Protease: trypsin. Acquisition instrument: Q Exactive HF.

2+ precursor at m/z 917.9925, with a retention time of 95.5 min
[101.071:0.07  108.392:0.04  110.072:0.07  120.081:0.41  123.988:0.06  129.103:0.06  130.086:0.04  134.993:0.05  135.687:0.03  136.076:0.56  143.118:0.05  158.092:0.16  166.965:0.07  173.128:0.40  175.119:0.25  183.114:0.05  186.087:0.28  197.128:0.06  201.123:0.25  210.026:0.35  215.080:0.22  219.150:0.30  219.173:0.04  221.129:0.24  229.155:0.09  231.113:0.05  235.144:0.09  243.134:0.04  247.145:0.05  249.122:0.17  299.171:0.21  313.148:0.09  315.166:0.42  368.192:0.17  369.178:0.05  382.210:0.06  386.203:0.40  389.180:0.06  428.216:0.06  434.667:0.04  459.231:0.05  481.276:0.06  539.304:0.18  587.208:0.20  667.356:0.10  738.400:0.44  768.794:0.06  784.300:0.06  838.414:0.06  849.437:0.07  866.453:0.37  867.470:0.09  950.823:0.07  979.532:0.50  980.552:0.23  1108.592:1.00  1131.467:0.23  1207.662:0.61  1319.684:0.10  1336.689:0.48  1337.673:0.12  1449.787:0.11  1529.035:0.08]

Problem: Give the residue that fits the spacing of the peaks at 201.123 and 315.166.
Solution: Gap of 114.043 observed, consistent with residue mass 114.043 for asparagine (N).

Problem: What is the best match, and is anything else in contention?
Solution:
1. TVNALEVELQAQHNLR, near certain, 99%

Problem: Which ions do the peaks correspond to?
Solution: y1 (175.119); y4 (539.304); y5 (667.356); y6 (738.400); y7 (866.453); y8 (979.532); y9 (1108.592); y10 (1207.662); y11 (1336.689); y12 (1449.787); y15^2 (867.470); b2 (201.123); b3 (315.166); b4 (386.203); y1-NH3 (158.092); y7-NH3 (849.437); y11-NH3 (1319.684); b2-H2O (183.114); b4-H2O (368.192); b4-NH3 (369.178); b5-H2O (481.276); b8-H2O (838.414); a2 (173.128); NA internal (186.087); LE internal (243.134); NAL internal (299.171); NALE internal (428.216); immonium Q (101.071); immonium H (110.072)